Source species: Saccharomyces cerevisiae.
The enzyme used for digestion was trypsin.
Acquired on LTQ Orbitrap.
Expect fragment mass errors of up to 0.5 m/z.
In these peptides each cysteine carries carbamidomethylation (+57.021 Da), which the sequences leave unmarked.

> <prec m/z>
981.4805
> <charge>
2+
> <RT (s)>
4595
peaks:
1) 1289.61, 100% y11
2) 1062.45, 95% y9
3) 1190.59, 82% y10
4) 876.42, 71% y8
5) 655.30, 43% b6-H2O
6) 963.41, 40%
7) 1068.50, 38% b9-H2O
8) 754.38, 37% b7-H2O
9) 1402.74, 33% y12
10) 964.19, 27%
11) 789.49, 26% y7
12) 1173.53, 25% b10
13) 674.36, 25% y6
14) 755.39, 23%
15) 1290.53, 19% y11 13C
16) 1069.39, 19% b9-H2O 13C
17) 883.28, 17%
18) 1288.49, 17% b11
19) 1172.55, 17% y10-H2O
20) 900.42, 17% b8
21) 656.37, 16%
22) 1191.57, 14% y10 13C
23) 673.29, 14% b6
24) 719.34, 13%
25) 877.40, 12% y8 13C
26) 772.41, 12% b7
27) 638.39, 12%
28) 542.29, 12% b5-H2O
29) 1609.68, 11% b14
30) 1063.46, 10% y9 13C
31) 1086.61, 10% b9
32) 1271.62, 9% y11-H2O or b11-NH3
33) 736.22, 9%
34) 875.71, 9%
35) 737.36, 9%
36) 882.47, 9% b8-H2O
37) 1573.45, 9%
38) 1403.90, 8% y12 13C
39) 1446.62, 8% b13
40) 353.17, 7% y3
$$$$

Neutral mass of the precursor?
1960.946 Da. Working: subtract the proton mass 1.00728 from the m/z, then multiply by 2.

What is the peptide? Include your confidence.
ESNTQIVQWSDGTYSLK(+6.02), very high

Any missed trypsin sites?
No missed cleavages.

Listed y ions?
y3, y6, y7, y8, y9, y10, y11 and y12.

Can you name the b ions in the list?
b6, b7, b8, b9, b10, b11, b13 and b14.

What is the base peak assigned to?
The signal at m/z 1289.61 corresponds to y11, namely the last 11 residues (VQWSDGTYSLK), charge 1+.